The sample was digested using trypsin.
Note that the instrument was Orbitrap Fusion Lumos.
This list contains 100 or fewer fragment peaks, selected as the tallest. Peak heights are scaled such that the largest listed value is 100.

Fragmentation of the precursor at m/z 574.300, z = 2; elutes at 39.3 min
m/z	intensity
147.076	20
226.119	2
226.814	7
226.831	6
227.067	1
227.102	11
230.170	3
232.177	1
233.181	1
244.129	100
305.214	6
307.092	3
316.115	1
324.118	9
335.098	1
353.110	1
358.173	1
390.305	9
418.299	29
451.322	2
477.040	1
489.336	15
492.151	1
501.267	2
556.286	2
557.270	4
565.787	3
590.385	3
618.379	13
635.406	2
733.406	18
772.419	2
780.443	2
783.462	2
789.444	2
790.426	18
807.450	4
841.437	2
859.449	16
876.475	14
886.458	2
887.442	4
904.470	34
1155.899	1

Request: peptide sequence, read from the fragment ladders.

Neutral precursor mass: 1146.585 Da, from m/z 574.300 at charge 2+.

y series read C-terminus first; origin at water plus a proton (19.018):
y1 147.076: +128.058 = Q
y2 244.129: +97.053 = P
y3 358.173: +114.044 = N
Going from the last y ion to the whole peptide (MH+): 789.42 = a gap, left open

b ions, from the N-terminus, starting at a proton (1.007):
b1 418.299: +417.292 = L/I with the terminal +304.21
b2 489.336: +71.037 = A
b3 618.379: +129.043 = E
b4 733.406: +115.027 = D
b5 790.426: +57.020 = G
b6 904.470: +114.044 = N
Spacing between the final b ion and MH+ minus water: 225.11 = possibly P + Q (order not shown)

Sequence matched: [TMTpro]-IAEDGNPQ (theoretical mass 1146.584 Da). The masses do not tell L from I, so that choice is not read from the ladders.

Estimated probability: 0.99
Interpreted peaks:
| m/z | ion |
|---|---|
| 147.08 | y1 |
| 226.12 | y2-H2O |
| 227.10 | y2-NH3 |
| 244.13 | y2 |
| 305.21 | cleaved tag |
| 316.12 | internal-AED |
| 358.17 | y3 |
| 390.31 | a1 |
| 418.30 | b1 |
| 489.34 | b2 |
| 565.79 | parent-NH3 2+ |
| 590.39 | a3 |
| 618.38 | b3 |
| 733.41 | b4 |
| 772.42 | b5-H2O |
| 790.43 | b5 |
| 876.48 | a6 |
| 886.46 | b6-H2O |
| 887.44 | b6-NH3 |
| 904.47 | b6 |